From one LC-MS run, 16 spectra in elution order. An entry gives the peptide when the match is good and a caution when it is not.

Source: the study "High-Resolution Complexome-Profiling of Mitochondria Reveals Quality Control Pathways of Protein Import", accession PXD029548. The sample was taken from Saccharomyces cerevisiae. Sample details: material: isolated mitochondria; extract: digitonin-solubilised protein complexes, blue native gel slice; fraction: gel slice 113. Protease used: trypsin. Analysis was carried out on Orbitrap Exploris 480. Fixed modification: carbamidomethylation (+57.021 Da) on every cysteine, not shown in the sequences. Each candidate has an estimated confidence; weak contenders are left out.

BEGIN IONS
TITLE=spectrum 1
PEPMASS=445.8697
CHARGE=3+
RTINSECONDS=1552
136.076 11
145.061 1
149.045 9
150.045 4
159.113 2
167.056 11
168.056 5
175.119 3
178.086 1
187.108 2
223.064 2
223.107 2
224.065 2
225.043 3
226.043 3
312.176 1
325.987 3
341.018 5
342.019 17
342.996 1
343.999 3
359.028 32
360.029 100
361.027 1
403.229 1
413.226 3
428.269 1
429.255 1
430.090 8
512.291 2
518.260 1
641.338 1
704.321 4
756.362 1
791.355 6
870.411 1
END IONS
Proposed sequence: YSSGANDEVTHR
Est. probability: 90%
Not ruled out: none close
Molecular formula: C54H82N18O22
Monoisotopic mass: 1334.5851 Da
Mass error: +1.6 ppm
Observed mass: 1334.587 Da
Matched peaks:
ion	m/z
Y immonium	136.076
y1	175.119
y3	413.226
a2	223.107
y4	512.291
y5	641.338
y6	756.362
y7	870.411
y2	312.176

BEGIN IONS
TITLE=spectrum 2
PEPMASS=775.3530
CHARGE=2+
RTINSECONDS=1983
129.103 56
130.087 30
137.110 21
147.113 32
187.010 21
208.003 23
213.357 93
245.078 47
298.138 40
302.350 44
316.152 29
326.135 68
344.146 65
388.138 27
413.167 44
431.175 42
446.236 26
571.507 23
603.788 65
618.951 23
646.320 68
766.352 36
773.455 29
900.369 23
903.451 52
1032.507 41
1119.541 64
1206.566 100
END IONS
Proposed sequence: (fo)-ESVSSEEKAENNAK
Est. probability: 85%
Not ruled out: none close
Molecular formula: C61H100N18O29
Monoisotopic mass: 1548.6904 Da
Mass error: +0.7 ppm
Observed mass: 1548.691 Da
Matched peaks:
ion	m/z
y11	1206.566
b3-H2O	326.135
y6	646.320
b3	344.146
y11^2	603.788
y10	1119.541
y1-H2O	129.103
y8	903.451
b2	245.078
b4-H2O	413.167
b4	431.175
y9	1032.507
precursor-H2O^2	766.352
y1	147.113
y1-NH3	130.087
a3	316.152
y4	446.236

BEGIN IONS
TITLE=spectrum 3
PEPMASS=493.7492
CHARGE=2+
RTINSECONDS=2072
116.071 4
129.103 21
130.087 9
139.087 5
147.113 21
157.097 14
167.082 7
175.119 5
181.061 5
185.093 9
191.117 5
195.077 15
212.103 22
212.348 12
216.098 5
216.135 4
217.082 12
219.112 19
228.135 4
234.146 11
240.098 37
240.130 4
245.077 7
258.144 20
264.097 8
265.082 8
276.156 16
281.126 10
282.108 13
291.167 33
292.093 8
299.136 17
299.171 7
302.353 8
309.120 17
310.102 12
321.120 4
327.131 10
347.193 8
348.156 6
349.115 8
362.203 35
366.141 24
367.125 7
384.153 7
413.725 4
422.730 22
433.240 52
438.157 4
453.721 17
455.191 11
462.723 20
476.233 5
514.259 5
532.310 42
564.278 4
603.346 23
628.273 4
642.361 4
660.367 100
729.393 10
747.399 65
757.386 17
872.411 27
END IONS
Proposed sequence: (fo)-NPSGAVAAGSK
Est. probability: 85%
Not ruled out: none close
Molecular formula: C40H67N13O16
Monoisotopic mass: 985.4829 Da
Mass error: +1.0 ppm
Observed mass: 985.484 Da
Matched peaks:
ion	m/z
y8	660.367
y9	747.399
y5	433.240
y6	532.310
b2	240.098
y4	362.203
y3	291.167
b4-H2O	366.141
y7	603.346
y10^2	422.730
a2	212.103
y1	147.113
y1-H2O	129.103
y6-NH3^2	258.144
a3	299.136
b3-H2O	309.120
internal-PS-CO	157.097
b3-NH3	310.102
y2	234.146
b5	455.191
b3	327.131
y9-H2O	729.393
internal-PS	185.093
y1-NH3	130.087
b4-NH3	367.125
b4	384.153
internal-GAVA	299.171
internal-PS-H2O	167.082
internal-SGA	216.098
y8-H2O	642.361
b5-NH3	438.157
y10-H2O^2	413.725
internal-GAV	228.135
y2-H2O	216.135

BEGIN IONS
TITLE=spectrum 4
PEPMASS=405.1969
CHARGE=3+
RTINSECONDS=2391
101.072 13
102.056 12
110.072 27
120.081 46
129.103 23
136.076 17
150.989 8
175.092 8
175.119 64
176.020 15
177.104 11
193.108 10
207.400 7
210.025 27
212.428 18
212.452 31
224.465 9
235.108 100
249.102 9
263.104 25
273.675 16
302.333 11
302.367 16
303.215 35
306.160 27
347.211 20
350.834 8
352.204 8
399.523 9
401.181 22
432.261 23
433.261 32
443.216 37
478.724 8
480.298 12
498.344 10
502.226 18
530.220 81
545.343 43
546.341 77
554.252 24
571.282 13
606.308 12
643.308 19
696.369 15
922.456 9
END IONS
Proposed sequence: (fo)-TRDEIQHMR
Est. probability: 65%
Not ruled out: T(fo)RDEIQHMR (confidence 15%)
Observed mass: 1212.569 Da
Matched peaks (best match):
ion	m/z
b4	530.220
y1	175.119
y3	443.216
H immonium	110.072
y2	306.160
y4-NH3	554.252
b3	401.181
b5	643.308
a4	502.226
y4	571.282
Q immonium	101.072
a1	102.056
precursor-NH3^3	399.523

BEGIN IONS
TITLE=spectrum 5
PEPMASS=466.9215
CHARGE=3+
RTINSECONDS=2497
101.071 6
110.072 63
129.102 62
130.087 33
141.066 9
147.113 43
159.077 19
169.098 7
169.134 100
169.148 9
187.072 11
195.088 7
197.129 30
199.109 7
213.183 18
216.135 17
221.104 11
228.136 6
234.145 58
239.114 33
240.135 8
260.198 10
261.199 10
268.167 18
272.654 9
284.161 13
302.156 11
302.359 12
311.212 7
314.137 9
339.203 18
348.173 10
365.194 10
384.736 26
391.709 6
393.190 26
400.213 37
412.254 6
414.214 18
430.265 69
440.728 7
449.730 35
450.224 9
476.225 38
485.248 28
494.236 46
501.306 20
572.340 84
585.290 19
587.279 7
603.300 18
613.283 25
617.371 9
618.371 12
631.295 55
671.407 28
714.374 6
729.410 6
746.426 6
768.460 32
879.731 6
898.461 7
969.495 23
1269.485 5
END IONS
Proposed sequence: (fo)-NLHTHPVAAPVSK
Est. probability: 80%
Not ruled out: NLHT(fo)HPVAAPVSK (confidence 10%)
Observed mass: 1397.743 Da
Matched peaks (best match):
ion	m/z
internal-PV-CO	169.134
y6	572.340
y4	430.265
H immonium	110.072
y1-H2O	129.102
y2	234.145
b5	631.295
b4	494.236
y1	147.113
b4-H2O	476.225
b8^2	449.730
y1-NH3	130.087
internal-HT	239.114
y8	768.460
internal-PV	197.129
y7	671.407
b9^2	485.248
y8^2	384.736
b3	393.190
b5-H2O	613.283
b9	969.495
y5	501.306
a5	603.300
b7^2	414.214
internal-PVAA	339.203
internal-PVA	268.167
y2-H2O	216.135
internal-PVS	284.161
internal-HT-H2O	221.104
a3	365.194
internal-AAP	240.135
b8-H2O^2	440.728
internal-AP	169.098
b8	898.461
y4-H2O	412.254
a2	228.136

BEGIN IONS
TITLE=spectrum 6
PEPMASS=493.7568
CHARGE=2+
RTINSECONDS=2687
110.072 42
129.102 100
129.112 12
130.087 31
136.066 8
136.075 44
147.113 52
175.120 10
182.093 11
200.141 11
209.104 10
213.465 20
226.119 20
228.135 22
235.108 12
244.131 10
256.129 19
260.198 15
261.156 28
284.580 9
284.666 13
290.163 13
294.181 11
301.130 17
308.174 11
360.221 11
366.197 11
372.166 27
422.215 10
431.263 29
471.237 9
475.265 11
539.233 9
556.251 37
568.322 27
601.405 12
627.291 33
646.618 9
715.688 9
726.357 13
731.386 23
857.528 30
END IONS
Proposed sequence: (fo)-NIYHAVNK
Est. probability: 90%
Not ruled out: none close
Molecular formula: C44H67N13O13
Monoisotopic mass: 985.4981 Da
Mass error: +0.9 ppm
Observed mass: 985.499 Da
Matched peaks:
ion	m/z
y1-H2O	129.102
y1	147.113
Y immonium	136.075
H immonium	110.072
b4	556.251
b5	627.291
y1-NH3	130.087
y4	431.263
y2	261.156
internal-YHA	372.166
y5	568.322
y6	731.386
a2	228.135
b2	256.129
internal-YH	301.130
y5^2	284.666
b6	726.357
internal-HAV	308.174
y6^2	366.197
y3	360.221
internal-HA	209.104
y2-NH3	244.131
internal-HAVN	422.215
internal-YHAV	471.237

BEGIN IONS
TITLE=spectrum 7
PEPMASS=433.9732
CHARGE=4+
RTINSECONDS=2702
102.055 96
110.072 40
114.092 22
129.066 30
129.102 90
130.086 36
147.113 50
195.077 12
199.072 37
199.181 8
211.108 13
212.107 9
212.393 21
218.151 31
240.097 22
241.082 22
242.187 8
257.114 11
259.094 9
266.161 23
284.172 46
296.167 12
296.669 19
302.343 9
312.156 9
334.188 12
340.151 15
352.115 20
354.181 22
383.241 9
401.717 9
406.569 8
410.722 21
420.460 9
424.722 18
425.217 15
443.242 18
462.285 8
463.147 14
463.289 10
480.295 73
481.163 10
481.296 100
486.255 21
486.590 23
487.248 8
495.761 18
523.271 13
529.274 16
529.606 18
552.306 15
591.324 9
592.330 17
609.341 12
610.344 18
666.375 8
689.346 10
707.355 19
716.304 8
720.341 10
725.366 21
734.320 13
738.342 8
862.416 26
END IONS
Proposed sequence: EQEELIKKEEEEAK selected as M+1
Est. probability: 90%
Not ruled out: none close
Molecular formula: C73H122N18O30
Monoisotopic mass: 1730.8574 Da
Observed mass: 1731.864 Da (M+1 peak)
Matched peaks:
ion	m/z
a1	102.055
y1-H2O	129.102
y1	147.113
y1-NH3	130.086
y2	218.151
y7	862.416
b2-H2O	240.097
b2-NH3	241.082
y8^2	495.761
y9^2	552.306
y6	734.320
y8-NH3^2	487.248
y6-H2O	716.304

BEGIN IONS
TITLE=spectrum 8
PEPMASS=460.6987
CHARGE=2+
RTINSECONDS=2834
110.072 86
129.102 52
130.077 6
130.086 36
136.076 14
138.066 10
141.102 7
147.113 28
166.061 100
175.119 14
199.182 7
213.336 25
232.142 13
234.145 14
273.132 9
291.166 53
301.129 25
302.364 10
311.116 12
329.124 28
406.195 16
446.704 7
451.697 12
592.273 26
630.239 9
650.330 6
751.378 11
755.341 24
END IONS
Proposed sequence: (fo)-HYWDGSK
Est. probability: 90%
Not ruled out: none close
Molecular formula: C42H53N11O13
Monoisotopic mass: 919.3824 Da
Mass error: +0.5 ppm
Observed mass: 919.383 Da
Matched peaks:
ion	m/z
b1	166.061
H immonium	110.072
y3	291.166
y1-H2O	129.102
y1-NH3	130.086
b2	329.124
y1	147.113
y5	592.273
a2	301.129
y6	755.341
y4	406.195
y2	234.145
Y immonium	136.076
b2-H2O	311.116
precursor-H2O^2	451.697
a1	138.066

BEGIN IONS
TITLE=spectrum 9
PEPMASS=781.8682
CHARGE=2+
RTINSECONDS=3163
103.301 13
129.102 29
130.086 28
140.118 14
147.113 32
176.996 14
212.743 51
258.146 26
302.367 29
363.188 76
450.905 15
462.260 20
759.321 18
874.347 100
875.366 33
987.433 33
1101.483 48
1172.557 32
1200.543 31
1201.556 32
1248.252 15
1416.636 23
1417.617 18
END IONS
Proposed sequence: (fo)-SGSDREVDINVSEK
Est. probability: 20%
Not ruled out: SGS(fo)DREVDINVSEK (confidence 10%); S(fo)GSDREVDINVSEK (confidence 5%)
Observed mass: 1561.722 Da
Matched peaks (best match):
ion	m/z
b8	874.347
y3	363.188
b10	1101.483
b9	987.433
a11	1172.557
y1	147.113
b11 iso1	1201.556
b11	1200.543
y1-H2O	129.102
y1-NH3	130.086
y2-H2O	258.146
b13	1416.636
y4	462.260
b7	759.321

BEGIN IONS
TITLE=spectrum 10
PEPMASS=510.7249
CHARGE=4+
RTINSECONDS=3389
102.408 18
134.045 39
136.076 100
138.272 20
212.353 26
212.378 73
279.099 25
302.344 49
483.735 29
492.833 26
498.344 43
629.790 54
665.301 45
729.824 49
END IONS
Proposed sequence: RSHGEVHYYEAEAYDVD
Est. probability: 85%
Not ruled out: none close
Molecular formula: C89H122N24O32
Monoisotopic mass: 2038.8657 Da
Mass error: +2.3 ppm
Observed mass: 2038.870 Da
Matched peaks:
ion	m/z
Y immonium	136.076
b10^2	629.790
b12^2	729.824
b11^2	665.301
y1	134.045
b8^2	483.735
internal-YD	279.099

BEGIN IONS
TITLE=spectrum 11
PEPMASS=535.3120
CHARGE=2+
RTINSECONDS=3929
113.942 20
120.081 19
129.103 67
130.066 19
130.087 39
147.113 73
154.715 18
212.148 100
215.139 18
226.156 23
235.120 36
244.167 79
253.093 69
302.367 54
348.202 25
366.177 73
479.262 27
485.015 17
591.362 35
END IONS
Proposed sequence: (fo)-SHLIPHLPK
Est. probability: 50%
Not ruled out: S(fo)HLIPHLPK (confidence 35%)
Observed mass: 1068.609 Da
Matched peaks (best match):
ion	m/z
y2	244.167
y1	147.113
b3	366.177
b2	253.093
y1-H2O	129.103
y1-NH3	130.087
internal-PH	235.120
y5	591.362
b4	479.262
internal-IPH	348.202
y2-H2O	226.156

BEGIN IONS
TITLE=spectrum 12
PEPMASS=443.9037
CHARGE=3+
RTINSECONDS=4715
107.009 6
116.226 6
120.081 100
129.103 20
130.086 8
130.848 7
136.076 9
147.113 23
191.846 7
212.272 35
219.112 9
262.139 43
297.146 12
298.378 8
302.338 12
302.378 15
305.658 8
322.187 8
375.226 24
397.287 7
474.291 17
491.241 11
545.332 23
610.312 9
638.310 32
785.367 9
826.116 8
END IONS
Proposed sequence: GGPHAAFFAVIDK
Est. probability: 99%
Not ruled out: none close
Molecular formula: C63H92N16O16
Monoisotopic mass: 1328.6877 Da
Mass error: +1.2 ppm
Observed mass: 1328.689 Da
Matched peaks:
ion	m/z
F immonium	120.081
y2	262.139
b7	638.310
y3	375.226
y5	545.332
y1	147.113
y1-H2O	129.103
y4	474.291
b6	491.241
a7	610.312
b8	785.367
internal-AF	219.112
y1-NH3	130.086

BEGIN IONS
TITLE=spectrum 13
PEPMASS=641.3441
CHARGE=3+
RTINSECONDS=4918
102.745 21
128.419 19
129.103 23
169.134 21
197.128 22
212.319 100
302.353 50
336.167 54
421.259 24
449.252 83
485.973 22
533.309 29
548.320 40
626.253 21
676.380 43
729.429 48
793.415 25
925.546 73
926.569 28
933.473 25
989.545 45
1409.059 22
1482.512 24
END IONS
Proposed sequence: (fo)-HIGIVQQEPVLM(ox)SGTIR
Est. probability: 40%
Not ruled out: none close
Observed mass: 1921.010 Da
Matched peaks:
ion	m/z
b4	449.252
y9-CH4SO	925.546
b3	336.167
y7-CH4SO	729.429
y9	989.545
b6	676.380
b5	548.320
y5	533.309
y7	793.415
b8	933.473
a4	421.259

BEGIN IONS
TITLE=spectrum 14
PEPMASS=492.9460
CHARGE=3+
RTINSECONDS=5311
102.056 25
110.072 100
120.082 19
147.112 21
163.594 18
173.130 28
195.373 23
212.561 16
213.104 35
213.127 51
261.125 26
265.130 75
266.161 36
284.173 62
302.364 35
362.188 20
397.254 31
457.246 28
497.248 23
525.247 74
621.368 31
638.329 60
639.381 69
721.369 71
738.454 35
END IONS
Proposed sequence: (fo)-VHPYITVELLHK
Est. probability: 90%
Not ruled out: none close
Molecular formula: C70H109N17O18
Monoisotopic mass: 1475.8137 Da
Mass error: +1.7 ppm
Observed mass: 1475.816 Da
Matched peaks:
ion	m/z
H immonium	110.072
b2	265.130
b4	525.247
b6-H2O	721.369
y5	639.381
y2	284.173
b5	638.329
y2-H2O	266.161
y6	738.454
y5-H2O	621.368
y3	397.254
internal-PY	261.125
E immonium	102.056
a4	497.248
y1	147.112
b3	362.188

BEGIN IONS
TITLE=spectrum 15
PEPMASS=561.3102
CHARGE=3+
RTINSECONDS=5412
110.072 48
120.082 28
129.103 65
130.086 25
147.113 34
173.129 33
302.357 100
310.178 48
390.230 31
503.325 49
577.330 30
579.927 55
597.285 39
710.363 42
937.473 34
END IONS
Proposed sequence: LSHAMGIPLCVIVGSK
Est. probability: 90%
Not ruled out: none close
Molecular formula: C74H128N20O20S2
Monoisotopic mass: 1680.9055 Da
Mass error: +1.9 ppm
Observed mass: 1680.909 Da
Matched peaks:
ion	m/z
y1-H2O	129.103
y5	503.325
H immonium	110.072
b7	710.363
b6	597.285
y1	147.113
a2	173.129
y4	390.230
y1-NH3	130.086

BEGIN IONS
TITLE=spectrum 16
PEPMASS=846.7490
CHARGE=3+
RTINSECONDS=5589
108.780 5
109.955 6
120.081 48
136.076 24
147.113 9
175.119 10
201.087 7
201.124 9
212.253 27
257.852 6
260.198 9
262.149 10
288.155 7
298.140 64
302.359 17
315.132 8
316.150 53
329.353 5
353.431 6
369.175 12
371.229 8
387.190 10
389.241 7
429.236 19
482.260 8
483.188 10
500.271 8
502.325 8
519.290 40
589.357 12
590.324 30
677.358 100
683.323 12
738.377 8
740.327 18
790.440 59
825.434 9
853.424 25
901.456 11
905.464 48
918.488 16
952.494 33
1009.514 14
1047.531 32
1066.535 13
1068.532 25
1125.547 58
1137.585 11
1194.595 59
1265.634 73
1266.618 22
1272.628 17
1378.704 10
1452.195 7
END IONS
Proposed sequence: LTMAHEGIVGGAEFGYDISAGSISR
Est. probability: 99%
Not ruled out: none close
Molecular formula: C110H172N30O37S
Monoisotopic mass: 2537.2220 Da
Mass error: +1.2 ppm
Observed mass: 2537.225 Da
Matched peaks:
ion	m/z
y7	677.358
internal-DIS-H2O	298.140
y8	790.440
y11	1125.547
internal-DIS	316.150
y9	905.464
F immonium	120.081
y5	519.290
b9	952.494
y6	590.324
y10	1068.532
b8	853.424
Y immonium	136.076
b13	1266.618
y12	1272.628
b10	1009.514
b11	1066.535
b6	683.323
b12	1137.585
internal-DISA	387.190
y1	175.119
y2	262.149
internal-FGYD	483.188
internal-IS	201.124
a8	825.434
internal-GGAE	315.132
internal-AE	201.087
internal-SIS	288.155